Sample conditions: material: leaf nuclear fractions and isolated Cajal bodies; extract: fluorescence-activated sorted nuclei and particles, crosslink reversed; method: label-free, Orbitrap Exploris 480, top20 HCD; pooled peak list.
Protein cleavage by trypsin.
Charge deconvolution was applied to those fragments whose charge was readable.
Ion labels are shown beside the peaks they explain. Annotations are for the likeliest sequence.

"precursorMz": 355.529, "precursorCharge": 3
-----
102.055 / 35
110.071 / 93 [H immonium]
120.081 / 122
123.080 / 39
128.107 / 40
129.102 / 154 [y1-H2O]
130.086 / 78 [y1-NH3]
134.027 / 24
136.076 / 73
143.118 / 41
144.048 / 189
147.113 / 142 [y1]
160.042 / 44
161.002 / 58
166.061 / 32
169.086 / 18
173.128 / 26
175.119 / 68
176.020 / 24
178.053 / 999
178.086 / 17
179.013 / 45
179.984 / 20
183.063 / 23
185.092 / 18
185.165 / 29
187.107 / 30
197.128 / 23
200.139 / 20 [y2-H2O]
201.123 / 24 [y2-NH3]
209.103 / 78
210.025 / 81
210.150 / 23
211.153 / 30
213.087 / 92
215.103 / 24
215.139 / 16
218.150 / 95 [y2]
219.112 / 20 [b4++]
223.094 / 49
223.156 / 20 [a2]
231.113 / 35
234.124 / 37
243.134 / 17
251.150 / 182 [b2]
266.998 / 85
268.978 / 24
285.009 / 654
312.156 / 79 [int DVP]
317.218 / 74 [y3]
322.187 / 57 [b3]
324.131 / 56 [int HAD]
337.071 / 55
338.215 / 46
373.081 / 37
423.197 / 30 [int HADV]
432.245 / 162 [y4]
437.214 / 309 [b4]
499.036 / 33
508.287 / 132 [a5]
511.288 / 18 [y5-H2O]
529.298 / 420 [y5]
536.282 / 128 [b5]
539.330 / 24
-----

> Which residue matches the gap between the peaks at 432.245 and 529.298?
Observed difference: 97.053. Matching residue: proline (P). Residue mass: 97.053.

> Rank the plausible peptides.
LHADVPDVAK, very high, 99%

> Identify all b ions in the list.
b2, b3, b4 and b5.

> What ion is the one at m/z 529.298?
m/z 529.298 is assigned as y5, that is, the last 5 residues (PDVAK), charge 1+.

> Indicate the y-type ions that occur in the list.
y1, y2, y3, y4 and y5.